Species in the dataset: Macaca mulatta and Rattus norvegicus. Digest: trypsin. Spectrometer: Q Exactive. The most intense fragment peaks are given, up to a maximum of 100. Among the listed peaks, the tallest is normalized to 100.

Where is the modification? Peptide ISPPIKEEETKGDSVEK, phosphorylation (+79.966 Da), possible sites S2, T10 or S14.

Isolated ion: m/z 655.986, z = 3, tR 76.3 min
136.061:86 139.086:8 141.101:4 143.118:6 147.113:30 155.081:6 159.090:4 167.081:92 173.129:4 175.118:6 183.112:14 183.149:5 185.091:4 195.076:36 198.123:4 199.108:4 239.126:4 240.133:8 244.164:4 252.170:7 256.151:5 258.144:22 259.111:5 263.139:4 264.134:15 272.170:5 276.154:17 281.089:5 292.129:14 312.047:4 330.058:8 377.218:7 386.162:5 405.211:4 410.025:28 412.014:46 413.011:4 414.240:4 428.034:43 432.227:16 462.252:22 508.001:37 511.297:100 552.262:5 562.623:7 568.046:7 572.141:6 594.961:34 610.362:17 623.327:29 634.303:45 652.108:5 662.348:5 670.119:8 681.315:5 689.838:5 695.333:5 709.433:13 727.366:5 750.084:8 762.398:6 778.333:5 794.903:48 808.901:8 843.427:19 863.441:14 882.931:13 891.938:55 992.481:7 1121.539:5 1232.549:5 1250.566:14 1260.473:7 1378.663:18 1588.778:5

The evidence from y14++ at 794.903, y15++ at 843.427 and y12 at 1378.663 fits S2 and not T10. Putting the modification on S2 matches y4 at 462.252, y6 at 634.303 and y14++ at 794.903; putting it on S14 does not. The site is S2: IS[+79.9663]PPIKEEETKGDSVEK.

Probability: 99%
Identified fragments:
  147.113 y1
  183.112 b2-H3PO4
  258.144 y2-H2O
  276.154 y2
  281.089 b2
  377.218 b4-H3PO4
  432.227 y8++
  462.252 y4
  562.623 y15+++
  623.327 parent-H3PO4+++
  634.303 y6
  681.315 y12-NH3++
  689.838 y12++
  695.333 b12++
  762.398 y7
  794.903 y14++
  843.427 y15++
  863.441 y8
  992.481 y9
  1121.539 y10
  1232.549 y11-H2O
  1250.566 y11
  1378.663 y12
  1588.778 y14